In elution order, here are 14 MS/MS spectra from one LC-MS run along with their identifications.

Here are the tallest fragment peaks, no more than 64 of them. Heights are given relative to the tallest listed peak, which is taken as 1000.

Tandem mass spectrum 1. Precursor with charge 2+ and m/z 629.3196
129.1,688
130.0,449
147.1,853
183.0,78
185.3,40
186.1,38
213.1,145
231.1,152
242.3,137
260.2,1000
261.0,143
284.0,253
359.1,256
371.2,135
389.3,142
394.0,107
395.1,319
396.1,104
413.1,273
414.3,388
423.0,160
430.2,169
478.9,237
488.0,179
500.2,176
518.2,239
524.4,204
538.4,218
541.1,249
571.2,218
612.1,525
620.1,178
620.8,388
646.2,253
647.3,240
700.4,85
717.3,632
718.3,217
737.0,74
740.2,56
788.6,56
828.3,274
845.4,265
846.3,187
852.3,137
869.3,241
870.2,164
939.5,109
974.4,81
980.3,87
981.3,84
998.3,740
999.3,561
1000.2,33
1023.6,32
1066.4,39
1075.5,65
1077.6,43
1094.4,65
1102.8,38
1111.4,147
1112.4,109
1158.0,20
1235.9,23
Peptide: (-17.03)-QATEQAKEEIK
Estimated confidence: 99%
Runners-up: none in contention
What each peak is: {"147.1": "y1", "260.2": "y2", "518.2": "y4", "646.2": "y5", "717.3": "y6", "359.1": "y6^2", "845.4": "y7", "423.0": "y7^2", "974.4": "y8", "1075.5": "y9", "538.4": "y9^2", "183.0": "b2", "284.0": "b3", "413.1": "b4", "541.1": "b5", "612.1": "b6", "740.2": "b7", "869.3": "b8", "998.3": "b9", "1111.4": "b10", "129.1": "y1-H2O", "500.2": "y4-H2O", "828.3": "y7-NH3", "414.3": "y7-H2O^2", "395.1": "b4-H2O", "852.3": "b8-NH3", "980.3": "b9-H2O", "1094.4": "b10-NH3", "371.2": "y3-H2O or b7^2", "620.1": "parent-H2O^2", "718.3": "y6+i", "870.2": "b8+i", "999.3": "b9+i", "1112.4": "b10+i"}

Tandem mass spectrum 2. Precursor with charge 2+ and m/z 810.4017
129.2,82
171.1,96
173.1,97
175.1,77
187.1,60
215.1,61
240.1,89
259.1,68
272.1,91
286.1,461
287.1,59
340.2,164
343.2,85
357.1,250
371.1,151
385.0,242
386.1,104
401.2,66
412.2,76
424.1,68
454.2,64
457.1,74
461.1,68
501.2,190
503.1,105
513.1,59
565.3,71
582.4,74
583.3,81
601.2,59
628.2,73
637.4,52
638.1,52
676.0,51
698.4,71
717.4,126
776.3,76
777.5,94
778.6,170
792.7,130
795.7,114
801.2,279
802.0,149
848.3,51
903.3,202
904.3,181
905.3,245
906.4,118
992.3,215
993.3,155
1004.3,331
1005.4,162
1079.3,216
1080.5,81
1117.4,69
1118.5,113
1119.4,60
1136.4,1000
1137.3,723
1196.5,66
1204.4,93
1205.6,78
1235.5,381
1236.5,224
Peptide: IGDVVGSSGATQQTSGR
Estimated confidence: 99%
Runners-up: none in contention
What each peak is: {"175.1": "y1", "848.3": "y8", "905.3": "y9", "992.3": "y10", "1079.3": "y11", "1136.4": "y12", "1235.5": "y13", "171.1": "b2", "286.1": "b3", "385.0": "b4", "628.2": "b7", "215.1": "y2-NH3", "1118.5": "y12-H2O", "357.1": "a4", "513.1": "a6", "801.2": "parent-H2O^2", "906.4": "y9+i", "993.3": "y10+i", "1080.5": "y11+i", "1137.3": "y12+i", "1236.5": "y13+i"}

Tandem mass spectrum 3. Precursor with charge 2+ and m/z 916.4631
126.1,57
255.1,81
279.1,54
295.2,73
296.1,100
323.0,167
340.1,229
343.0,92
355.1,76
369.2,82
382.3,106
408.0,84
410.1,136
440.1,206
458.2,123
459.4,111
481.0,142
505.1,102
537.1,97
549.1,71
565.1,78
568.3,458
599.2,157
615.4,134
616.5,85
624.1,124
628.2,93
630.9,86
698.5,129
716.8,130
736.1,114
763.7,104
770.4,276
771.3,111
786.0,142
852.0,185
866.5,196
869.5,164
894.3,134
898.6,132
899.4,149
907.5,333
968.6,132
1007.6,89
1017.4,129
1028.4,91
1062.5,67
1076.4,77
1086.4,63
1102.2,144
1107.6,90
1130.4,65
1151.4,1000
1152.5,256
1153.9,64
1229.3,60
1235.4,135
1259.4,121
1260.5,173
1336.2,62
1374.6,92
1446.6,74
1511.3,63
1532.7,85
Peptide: TPTSADYQVVSDKPAPR
Estimated confidence: 99%
Runners-up: none in contention
What each peak is: {"343.0": "y3", "568.3": "y5", "770.4": "y7", "869.5": "y8", "968.6": "y9", "549.1": "y10^2", "1259.4": "y11", "1532.7": "y14", "458.2": "b5", "736.1": "b7", "1062.5": "b10", "255.1": "y2-NH3", "369.2": "b4-H2O", "440.1": "y4 or b5-H2O", "1374.6": "y12 or b13-H2O", "907.5": "parent-H2O^2", "771.3": "y7+i"}

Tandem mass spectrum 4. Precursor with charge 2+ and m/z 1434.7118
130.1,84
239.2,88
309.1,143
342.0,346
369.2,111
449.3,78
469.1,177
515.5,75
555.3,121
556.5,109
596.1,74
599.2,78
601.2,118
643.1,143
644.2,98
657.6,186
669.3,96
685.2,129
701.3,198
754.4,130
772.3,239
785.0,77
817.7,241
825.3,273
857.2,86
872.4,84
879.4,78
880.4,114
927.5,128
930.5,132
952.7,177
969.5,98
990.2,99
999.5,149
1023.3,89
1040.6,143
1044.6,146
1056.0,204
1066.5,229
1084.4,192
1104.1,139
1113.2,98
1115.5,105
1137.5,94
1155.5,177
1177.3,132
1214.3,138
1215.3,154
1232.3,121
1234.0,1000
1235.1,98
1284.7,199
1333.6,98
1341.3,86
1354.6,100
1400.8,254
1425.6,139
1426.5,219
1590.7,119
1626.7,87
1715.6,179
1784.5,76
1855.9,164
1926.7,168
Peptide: LASMPSGGAVAAAASGGSAAPAAGGSAAPAEEKK
Estimated confidence: 90%
Runners-up: none in contention
What each peak is: {"930.5": "y9", "1044.6": "y11", "1115.5": "y12", "1354.6": "y15", "1626.7": "y19", "1855.9": "y22", "999.5": "y24^2", "1113.2": "y27^2", "1234.0": "y30^2", "644.2": "b7", "1084.4": "b13", "1155.5": "b14", "130.1": "y1-NH3", "825.3": "y8-H2O", "969.5": "y10-H2O", "1104.1": "y27-H2O^2", "1333.6": "y32-H2O^2", "1066.5": "b13-H2O", "1137.5": "b14-H2O", "701.3": "b8 or y6", "754.4": "y7-H2O or b9-H2O", "772.3": "b9 or y7"}

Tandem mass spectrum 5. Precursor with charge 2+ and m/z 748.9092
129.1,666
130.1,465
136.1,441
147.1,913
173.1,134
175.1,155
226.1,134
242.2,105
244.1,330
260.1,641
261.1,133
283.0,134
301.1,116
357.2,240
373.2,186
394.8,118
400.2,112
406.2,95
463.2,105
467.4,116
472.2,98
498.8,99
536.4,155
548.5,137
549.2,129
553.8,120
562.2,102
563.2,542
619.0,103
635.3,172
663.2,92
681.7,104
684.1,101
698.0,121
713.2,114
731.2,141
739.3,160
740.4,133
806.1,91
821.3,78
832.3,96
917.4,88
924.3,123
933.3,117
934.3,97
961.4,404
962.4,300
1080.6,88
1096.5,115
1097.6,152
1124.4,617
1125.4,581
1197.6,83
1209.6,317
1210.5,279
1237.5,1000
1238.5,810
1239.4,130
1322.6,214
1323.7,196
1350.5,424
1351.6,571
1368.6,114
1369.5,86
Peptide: ATQVFREEYLLK
Estimated confidence: 99%
Runners-up: none in contention
What each peak is: {"147.1": "y1", "260.1": "y2", "373.2": "y3", "536.4": "y4", "1097.6": "y8", "549.2": "y8^2", "173.1": "b2", "301.1": "b3", "400.2": "b4", "832.3": "b7", "961.4": "b8", "1124.4": "b9", "1237.5": "b10", "1350.5": "b11", "129.1": "y1-H2O", "242.2": "y2-H2O", "283.0": "b3-H2O", "136.1": "imm(Y)", "962.4": "b8+i", "1238.5": "b10+i"}

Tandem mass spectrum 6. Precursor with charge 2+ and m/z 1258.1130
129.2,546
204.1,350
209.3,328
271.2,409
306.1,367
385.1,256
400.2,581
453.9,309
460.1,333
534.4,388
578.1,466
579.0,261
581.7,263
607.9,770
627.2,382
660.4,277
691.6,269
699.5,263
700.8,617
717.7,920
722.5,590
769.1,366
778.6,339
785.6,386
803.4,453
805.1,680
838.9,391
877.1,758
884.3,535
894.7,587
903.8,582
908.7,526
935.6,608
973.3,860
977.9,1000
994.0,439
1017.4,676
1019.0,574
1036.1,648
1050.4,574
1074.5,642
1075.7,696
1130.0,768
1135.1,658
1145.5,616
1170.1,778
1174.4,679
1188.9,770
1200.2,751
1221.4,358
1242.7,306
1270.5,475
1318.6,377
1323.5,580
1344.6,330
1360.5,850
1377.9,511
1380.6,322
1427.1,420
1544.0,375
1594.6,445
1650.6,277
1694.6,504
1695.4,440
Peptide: AAKEPEPVVLYEDAPDNVTSADGK
Estimated confidence: 90%
Runners-up: none in contention
What each peak is: {"204.1": "y2", "578.1": "y6", "1074.5": "y11", "1318.6": "y13", "1594.6": "y15", "271.2": "b3", "400.2": "b4", "129.2": "y1-H2O"}

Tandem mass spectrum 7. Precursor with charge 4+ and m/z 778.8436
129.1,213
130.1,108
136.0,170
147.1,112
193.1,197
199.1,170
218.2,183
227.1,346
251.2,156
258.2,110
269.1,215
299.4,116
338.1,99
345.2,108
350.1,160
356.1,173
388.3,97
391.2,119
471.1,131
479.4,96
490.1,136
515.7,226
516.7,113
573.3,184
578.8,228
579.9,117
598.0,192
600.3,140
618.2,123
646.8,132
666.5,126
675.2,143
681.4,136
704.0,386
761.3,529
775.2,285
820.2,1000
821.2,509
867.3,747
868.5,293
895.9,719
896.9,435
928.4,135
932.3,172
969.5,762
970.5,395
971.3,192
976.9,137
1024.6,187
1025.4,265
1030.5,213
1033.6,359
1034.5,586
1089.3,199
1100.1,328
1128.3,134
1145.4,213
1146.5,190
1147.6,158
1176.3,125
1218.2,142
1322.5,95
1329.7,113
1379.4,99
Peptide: GREEFSNPEEFGPDDNFDSTDEPLRGR
Estimated confidence: 99%
Runners-up: none in contention
What each peak is: {"388.3": "y3", "251.2": "y4^2", "1030.5": "y9", "515.7": "y9^2", "1145.4": "y10", "573.3": "y10^2", "704.0": "y12^2", "761.3": "y13^2", "867.3": "y15^2", "578.8": "y15^3", "895.9": "y16^2", "969.5": "y17^2", "820.2": "b7", "1322.5": "b11", "1379.4": "b12", "646.8": "y17^3 or y11^2", "821.2": "b7+i", "1146.5": "y10+i"}

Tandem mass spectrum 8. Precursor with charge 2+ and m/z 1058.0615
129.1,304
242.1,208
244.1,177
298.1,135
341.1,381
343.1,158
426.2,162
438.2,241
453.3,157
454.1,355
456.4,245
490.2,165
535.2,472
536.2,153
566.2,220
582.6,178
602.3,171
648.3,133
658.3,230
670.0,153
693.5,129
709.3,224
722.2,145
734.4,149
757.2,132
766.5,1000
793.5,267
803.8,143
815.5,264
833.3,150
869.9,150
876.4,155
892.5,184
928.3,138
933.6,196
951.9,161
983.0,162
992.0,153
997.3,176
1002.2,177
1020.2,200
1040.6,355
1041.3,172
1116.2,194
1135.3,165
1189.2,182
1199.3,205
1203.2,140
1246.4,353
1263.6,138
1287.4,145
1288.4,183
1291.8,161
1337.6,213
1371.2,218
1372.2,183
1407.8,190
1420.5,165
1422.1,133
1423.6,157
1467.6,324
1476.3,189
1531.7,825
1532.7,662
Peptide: QTGAILPPSPQM(+15.99)EITPPPPK
Estimated confidence: 90%
Runners-up: none in contention
What each peak is: {"244.1": "y2", "341.1": "y3", "438.2": "y4", "535.2": "y5", "1337.6": "y12", "1531.7": "y14", "766.5": "y14^2", "129.1": "y1-H2O", "454.1": "b5-NH3", "566.2": "b6-H2O", "536.2": "y5+i", "1532.7": "y14+i"}

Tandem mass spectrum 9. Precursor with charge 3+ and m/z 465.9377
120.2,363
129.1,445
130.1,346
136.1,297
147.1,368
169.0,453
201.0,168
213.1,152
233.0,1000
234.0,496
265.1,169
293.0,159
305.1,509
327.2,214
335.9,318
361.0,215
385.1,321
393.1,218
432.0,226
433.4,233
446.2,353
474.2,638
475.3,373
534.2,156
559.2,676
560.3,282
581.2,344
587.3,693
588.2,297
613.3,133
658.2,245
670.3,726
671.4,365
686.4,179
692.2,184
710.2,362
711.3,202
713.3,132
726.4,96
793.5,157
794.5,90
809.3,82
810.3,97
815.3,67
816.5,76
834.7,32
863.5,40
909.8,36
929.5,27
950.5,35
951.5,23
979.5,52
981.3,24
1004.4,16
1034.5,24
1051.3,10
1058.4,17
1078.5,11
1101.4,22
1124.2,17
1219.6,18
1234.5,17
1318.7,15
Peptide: RLGFLVEYIASK
Estimated confidence: 99%
Runners-up: none in contention
What each peak is: {"147.1": "y1", "234.0": "y2", "305.1": "y3", "581.2": "y5", "710.2": "y6", "809.3": "y7", "327.2": "b3", "474.2": "b4", "587.3": "b5", "686.4": "b6", "446.2": "a4", "950.5": "a8", "129.1": "a1 or y1-H2O", "120.2": "imm(F)", "588.2": "b5+i", "711.3": "y6+i"}

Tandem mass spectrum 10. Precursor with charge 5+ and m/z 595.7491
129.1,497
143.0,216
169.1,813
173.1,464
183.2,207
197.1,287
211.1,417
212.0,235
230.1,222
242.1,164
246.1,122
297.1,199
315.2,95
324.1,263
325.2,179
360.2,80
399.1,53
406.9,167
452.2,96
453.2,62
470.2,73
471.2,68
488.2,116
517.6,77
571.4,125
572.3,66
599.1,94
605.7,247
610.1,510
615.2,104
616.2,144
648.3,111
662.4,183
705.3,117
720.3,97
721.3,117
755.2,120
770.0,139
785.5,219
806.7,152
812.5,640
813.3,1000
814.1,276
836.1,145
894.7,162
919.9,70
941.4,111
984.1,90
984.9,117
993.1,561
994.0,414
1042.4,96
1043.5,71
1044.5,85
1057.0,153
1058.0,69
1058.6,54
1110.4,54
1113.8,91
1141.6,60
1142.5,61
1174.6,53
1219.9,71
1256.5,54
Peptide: AASIPVPLIKPVVFTGKDVTEPVKGFHK
Estimated confidence: 99%
Runners-up: none in contention
What each peak is: {"488.2": "y4", "616.2": "y5", "812.5": "y7", "406.9": "y7^2", "941.4": "y8", "1042.4": "y9", "1141.6": "y10", "571.4": "y10^2", "1256.5": "y11", "993.1": "y18^2", "662.4": "y18^3", "1057.0": "y19^2", "705.3": "y19^3", "1113.8": "y20^2", "143.0": "b2", "230.1": "b3", "129.1": "y1-H2O", "470.2": "y4-H2O", "984.1": "y18-H2O^2", "315.2": "a4", "721.3": "y13^2 or a8", "1043.5": "y9+i"}

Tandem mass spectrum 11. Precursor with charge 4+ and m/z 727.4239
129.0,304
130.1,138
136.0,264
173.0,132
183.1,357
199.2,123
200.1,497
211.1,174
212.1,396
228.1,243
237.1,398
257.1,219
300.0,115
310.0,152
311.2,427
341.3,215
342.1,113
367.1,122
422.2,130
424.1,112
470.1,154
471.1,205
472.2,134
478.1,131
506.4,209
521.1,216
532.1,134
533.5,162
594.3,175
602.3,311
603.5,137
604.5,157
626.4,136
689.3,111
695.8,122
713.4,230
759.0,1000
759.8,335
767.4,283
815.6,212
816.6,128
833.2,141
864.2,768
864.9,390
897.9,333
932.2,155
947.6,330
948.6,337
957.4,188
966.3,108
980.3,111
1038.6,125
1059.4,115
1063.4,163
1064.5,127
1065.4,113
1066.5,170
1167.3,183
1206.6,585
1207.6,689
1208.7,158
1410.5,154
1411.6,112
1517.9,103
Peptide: NLLEVQGPETVPLPNVPAASLPAKPVKK
Estimated confidence: 90%
Runners-up: none in contention
What each peak is: {"471.1": "y4", "767.4": "y7", "1038.6": "y10", "1206.6": "y12", "759.0": "y15^2", "506.4": "y15^3", "815.6": "y16^2", "864.2": "y17^2", "228.1": "b2", "341.3": "b3", "470.1": "b4", "980.3": "b9", "129.0": "y1-H2O", "257.1": "y2-H2O", "211.1": "b2-NH3", "1063.4": "b10-H2O", "200.1": "a2", "1064.5": "b10-H2O+i"}

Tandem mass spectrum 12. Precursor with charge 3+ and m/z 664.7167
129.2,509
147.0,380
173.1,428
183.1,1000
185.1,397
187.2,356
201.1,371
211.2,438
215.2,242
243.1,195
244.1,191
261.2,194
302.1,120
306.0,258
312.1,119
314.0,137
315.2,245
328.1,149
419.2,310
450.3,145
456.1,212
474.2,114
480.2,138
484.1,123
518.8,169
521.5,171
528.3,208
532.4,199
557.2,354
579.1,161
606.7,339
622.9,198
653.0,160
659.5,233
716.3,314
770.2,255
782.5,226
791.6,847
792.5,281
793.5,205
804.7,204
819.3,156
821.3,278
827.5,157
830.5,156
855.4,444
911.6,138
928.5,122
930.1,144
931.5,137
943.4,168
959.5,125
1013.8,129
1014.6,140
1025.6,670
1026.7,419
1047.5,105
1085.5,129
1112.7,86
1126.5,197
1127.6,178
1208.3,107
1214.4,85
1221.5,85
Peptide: SLPLPDDKTPLVNQITLK
Estimated confidence: 99%
Runners-up: none in contention
What each peak is: {"147.0": "y1", "474.2": "y4", "716.3": "y6", "928.5": "y8", "1025.6": "y9", "1126.5": "y10", "419.2": "y11^3", "791.6": "y14^2", "201.1": "b2", "484.1": "b9^2", "129.2": "y1-H2O", "243.1": "y2-NH3", "911.6": "y8-NH3", "782.5": "y14-H2O^2", "183.1": "b2-H2O", "173.1": "a2", "1026.7": "y9+i", "1127.6": "y10+i"}

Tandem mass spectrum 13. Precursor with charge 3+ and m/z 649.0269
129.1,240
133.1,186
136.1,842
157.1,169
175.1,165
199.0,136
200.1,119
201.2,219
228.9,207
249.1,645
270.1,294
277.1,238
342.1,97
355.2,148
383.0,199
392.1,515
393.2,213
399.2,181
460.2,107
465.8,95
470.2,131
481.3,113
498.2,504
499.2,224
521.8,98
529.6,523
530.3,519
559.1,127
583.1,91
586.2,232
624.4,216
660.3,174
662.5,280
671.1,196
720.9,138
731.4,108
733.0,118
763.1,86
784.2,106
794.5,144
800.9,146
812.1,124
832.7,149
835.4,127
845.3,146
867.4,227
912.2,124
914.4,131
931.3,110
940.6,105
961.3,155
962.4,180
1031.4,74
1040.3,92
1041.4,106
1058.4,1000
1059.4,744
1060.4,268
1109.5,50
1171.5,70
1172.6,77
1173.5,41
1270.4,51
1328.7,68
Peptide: LYDILGVLPGASENDLKK
Estimated confidence: 99%
Runners-up: none in contention
What each peak is: {"961.3": "y9", "1058.4": "y10", "529.6": "y10^2", "1171.5": "y11", "586.2": "y11^2", "1270.4": "y12", "720.9": "y14^2", "277.1": "b2", "392.1": "b3", "1328.7": "b13", "129.1": "y1-H2O", "249.1": "a2", "481.3": "y9^2 or y14^3", "1041.4": "b10 or y10-NH3", "136.1": "imm(Y)", "1059.4": "y10+i"}

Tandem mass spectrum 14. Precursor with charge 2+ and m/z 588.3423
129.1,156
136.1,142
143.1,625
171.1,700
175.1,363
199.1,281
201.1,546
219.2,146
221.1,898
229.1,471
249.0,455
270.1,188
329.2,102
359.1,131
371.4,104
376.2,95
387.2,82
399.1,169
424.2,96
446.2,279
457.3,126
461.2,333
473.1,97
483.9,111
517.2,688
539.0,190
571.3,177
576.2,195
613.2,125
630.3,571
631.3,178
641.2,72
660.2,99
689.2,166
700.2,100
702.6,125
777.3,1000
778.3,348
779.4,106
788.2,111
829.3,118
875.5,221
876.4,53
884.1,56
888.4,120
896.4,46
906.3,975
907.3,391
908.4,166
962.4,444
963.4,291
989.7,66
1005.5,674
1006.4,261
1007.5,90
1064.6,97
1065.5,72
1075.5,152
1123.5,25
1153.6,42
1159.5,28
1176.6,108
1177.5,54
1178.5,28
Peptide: AVVEFLASLAR
Estimated confidence: 99%
Runners-up: none in contention
What each peak is: {"175.1": "y1", "359.1": "y3", "446.2": "y4", "517.2": "y5", "630.3": "y6", "777.3": "y7", "906.3": "y8", "1005.5": "y9", "171.1": "b2", "270.1": "b3", "399.1": "b4", "641.2": "b6-H2O", "143.1": "a2", "631.3": "y6+i", "778.3": "y7+i", "907.3": "y8+i", "1006.4": "y9+i"}

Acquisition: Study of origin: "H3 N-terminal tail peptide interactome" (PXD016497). Sample origin: Xenopus laevis. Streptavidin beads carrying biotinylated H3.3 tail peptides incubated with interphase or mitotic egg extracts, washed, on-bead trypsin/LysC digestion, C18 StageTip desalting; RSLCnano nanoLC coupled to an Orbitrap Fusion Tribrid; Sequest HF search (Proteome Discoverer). Digest: trypsin. Spectra were acquired by HCD fragmentation. The fragment scans are low resolution (about ±0.5 m/z).